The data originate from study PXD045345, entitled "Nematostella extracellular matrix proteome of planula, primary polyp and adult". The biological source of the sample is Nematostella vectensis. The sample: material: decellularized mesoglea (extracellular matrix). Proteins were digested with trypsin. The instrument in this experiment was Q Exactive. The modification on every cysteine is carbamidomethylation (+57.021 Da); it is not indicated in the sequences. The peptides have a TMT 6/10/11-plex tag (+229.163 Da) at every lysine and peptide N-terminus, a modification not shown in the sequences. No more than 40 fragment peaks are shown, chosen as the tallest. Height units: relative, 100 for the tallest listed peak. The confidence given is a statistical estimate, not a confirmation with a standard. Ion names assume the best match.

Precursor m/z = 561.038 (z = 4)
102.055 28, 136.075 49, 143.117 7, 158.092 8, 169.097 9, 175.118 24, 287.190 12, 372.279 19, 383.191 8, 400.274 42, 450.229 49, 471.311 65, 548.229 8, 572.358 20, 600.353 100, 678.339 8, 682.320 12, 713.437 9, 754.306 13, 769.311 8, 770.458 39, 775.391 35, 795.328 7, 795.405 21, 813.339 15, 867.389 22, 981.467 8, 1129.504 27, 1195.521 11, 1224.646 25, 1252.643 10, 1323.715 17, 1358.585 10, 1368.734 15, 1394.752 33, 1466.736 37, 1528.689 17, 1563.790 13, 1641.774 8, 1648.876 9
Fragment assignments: 175.118 (y1 +R) | 450.229 (y4 +STS) | 678.339 (y6 +LD) | 775.391 (y7 +P) | 1195.521 (y11) | 1358.585 (y12 +Y) | 1528.689 (y14 +GI) | 1641.774 (y15 +L) | 287.190 (b1 +G) | 400.274 (b2 +I) | 471.311 (b3 +A) | 600.353 (b4 +E) | 713.437 (b5 +L) | 770.458 (b6 +G) | 1466.736 (b12) | 1563.790 (b13 +P) | 158.092 (y1-NH3) | 548.229 (y5-NH3) | 372.279 (a2) | 572.358 (a4) | 169.097 (internal PA) | 102.055 (immonium E) | 136.075 (immonium Y)
Peptide call: GIAELGIYPAVDPLDSTSR, carrying a calcium ion in place of two protons (+37.947 Da) at an undetermined site - probable, 90%
Protein: ATP synthase subunit beta (NEMVEDRAFT_v1g230667, A7SPP0); Taxon: Nematostella vectensis; Observed mass: 2240.123 Da